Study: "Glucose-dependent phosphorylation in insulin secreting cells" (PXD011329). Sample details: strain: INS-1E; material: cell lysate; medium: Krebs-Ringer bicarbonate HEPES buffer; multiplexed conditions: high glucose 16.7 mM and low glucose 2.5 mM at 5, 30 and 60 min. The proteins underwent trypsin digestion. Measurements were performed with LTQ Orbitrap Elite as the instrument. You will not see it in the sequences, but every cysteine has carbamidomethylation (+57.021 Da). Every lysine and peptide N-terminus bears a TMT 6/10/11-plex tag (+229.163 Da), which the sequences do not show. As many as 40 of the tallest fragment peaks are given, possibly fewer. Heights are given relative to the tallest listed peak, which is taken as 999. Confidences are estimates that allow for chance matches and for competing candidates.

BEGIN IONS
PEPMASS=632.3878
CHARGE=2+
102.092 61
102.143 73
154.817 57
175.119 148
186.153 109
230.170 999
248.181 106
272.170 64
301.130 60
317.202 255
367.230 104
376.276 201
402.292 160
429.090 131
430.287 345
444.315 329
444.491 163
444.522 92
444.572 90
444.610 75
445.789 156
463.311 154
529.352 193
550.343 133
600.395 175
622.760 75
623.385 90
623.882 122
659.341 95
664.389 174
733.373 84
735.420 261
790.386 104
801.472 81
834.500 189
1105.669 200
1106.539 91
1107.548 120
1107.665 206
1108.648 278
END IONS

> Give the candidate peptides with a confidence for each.
SIVANSSK
Reliability: near certain, 99%

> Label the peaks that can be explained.
230.170  intact tag
317.202  b1
376.276  y1
402.292  a2
430.287  b2
463.311  y2
529.352  b3
550.343  y3
600.395  b4
623.385  precursor-H2O²⁺
623.882  precursor-NH3²⁺
664.389  y4
735.420  y5
801.472  b6
834.500  y6

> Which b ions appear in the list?
b1, b2, b3, b4 and b6.

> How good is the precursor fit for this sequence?
Compared with the calculated m/z (632.3873), the error amounts to +0.8 ppm.